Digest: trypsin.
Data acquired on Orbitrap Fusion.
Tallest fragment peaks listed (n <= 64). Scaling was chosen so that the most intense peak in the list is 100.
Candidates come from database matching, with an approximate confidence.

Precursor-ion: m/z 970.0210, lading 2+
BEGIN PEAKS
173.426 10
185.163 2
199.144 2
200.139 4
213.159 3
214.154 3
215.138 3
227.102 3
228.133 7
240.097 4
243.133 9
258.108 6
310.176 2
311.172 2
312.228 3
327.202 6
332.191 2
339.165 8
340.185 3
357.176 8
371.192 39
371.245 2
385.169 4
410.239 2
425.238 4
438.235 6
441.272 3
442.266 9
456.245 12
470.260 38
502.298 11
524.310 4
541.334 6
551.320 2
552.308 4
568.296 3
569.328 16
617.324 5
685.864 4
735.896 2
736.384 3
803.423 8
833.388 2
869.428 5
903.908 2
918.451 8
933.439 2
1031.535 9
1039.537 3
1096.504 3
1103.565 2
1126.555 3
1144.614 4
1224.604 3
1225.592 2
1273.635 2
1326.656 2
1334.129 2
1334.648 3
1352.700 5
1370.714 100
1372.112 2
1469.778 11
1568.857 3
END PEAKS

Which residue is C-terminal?
K, lysine.

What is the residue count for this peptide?
18 amino acid residues.

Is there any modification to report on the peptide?
No reportable modification.

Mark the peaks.
1370.714  y13
371.192  b3
470.260  b4
569.328  b5
456.245  internal-EQVV
502.298  y5
1469.778  y14
1031.535  y10
442.266  a4
243.133  b2
339.165  internal-EQV-H2O
803.423  y8
918.451  y9
357.176  internal-EQV
228.133  internal-QV
258.108  internal-EQ
327.202  internal-QVV
541.334  a5
617.324  y6
1352.700  y13-H2O
200.139  y2-H2O
685.864  y13 2+
425.238  internal-VVPE
1144.614  y11
240.097  internal-EQ-H2O
340.185  internal-PEI
568.296  internal-PEIID
227.102  internal-PE
215.138  a2
1568.857  y15
199.144  internal-VV
551.320  b5-H2O
332.191  y3

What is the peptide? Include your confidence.
#1 IEQVVPEIIDSVDGLNAK - almost certain

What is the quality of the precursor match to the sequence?
Taking 970.0228 as the calculated m/z, the error equals -1.8 ppm.

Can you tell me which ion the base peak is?
m/z 1370.714: y13, the last 13 residues (PEIIDSVDGLNAK), charge 1+.